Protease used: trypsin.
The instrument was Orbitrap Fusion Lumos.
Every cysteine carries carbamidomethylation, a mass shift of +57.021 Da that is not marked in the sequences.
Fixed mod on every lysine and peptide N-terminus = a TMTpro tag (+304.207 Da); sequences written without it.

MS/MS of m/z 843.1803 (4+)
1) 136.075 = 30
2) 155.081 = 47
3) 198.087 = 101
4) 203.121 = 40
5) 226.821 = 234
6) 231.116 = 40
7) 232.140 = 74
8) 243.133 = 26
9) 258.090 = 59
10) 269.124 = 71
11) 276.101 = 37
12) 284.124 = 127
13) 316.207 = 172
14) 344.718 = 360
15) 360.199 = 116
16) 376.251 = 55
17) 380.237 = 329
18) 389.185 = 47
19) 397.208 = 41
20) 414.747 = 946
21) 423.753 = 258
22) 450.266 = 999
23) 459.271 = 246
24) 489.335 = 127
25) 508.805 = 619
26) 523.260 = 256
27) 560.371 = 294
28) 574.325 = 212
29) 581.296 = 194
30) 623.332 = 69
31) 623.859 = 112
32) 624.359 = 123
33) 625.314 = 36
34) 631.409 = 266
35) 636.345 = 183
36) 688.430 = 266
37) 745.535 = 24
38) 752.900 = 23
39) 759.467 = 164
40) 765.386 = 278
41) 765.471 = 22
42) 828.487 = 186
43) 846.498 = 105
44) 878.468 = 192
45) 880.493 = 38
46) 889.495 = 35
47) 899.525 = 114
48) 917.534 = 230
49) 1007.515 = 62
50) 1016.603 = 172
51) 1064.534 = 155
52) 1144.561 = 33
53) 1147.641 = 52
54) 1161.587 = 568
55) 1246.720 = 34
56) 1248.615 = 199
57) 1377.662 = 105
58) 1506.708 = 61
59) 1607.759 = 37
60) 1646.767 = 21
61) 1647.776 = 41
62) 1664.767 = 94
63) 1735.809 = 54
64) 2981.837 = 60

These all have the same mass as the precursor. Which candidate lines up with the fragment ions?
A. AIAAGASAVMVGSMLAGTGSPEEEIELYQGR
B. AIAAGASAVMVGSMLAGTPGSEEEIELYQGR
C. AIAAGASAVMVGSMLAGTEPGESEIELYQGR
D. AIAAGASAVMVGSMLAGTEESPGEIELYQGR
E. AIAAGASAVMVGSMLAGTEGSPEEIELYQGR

AIAAGASAVMVGSMLAGTEESPGEIELYQGR (D).

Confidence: 0.99
Fragment matches:
immonium Y: 136.075
internal-PG: 155.081
internal-VM-CO: 203.121
internal-VM: 231.116
y2: 232.140
internal-EI: 243.133
internal-GSM-H2O: 258.090
internal-GSM: 276.101
internal-PGE: 284.124
y3: 360.199
b1: 376.251
internal-SAVM: 389.185
internal-PGEI: 397.208
b2: 489.335
y4: 523.260
b3: 560.371
y10 2+: 581.296
b4: 631.409
y5: 636.345
b5: 688.430
b6: 759.467
y6: 765.386
b7-H2O: 828.487
b7: 846.498
y7: 878.468
b8-H2O: 899.525
b8: 917.534
y8: 1007.515
b9: 1016.603
y9: 1064.534
y10-NH3: 1144.561
b10: 1147.641
y10: 1161.587
b11: 1246.720
y11: 1248.615
y12: 1377.662
y13: 1506.708
y14: 1607.759
y15-H2O: 1646.767
y15-H2O 13C: 1647.776
y15: 1664.767
y16: 1735.809